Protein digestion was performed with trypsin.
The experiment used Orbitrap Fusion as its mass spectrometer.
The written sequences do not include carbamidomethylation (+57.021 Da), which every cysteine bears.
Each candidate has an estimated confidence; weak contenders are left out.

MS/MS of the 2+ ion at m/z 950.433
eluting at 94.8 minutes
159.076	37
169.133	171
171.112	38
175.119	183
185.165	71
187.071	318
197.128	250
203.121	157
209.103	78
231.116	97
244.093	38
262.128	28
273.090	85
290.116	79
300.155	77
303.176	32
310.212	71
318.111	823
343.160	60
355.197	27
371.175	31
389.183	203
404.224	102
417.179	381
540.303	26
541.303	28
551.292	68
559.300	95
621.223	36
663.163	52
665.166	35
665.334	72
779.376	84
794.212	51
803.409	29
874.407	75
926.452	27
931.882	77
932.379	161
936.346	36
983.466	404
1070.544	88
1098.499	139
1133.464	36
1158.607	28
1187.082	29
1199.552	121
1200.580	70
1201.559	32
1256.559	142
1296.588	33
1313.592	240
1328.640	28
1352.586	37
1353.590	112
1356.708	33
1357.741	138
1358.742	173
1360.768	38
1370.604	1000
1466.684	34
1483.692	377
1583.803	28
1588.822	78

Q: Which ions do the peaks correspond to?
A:
1370.604	y13
318.111	b3
983.466	y8
417.179	b4
1483.692	y14
187.071	b2
1313.592	y12
389.183	a4
175.119	y1
203.121	MV-CO internal
1256.559	y11
1098.499	y9
1199.552	y10
1353.590	y13-NH3
404.224	y3
231.116	MV internal
779.376	y6
290.116	a3
665.334	y5
551.292	y4
171.112	IG internal
1352.586	y13-H2O
159.076	a2
303.176	y2
926.452	y7

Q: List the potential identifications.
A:
- GEMVIGGGTDGFNNFTQR 0.99

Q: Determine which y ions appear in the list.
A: y1, y2, y3, y4, y5, y6, y7, y8, y9, y10, y11, y12, y13 and y14.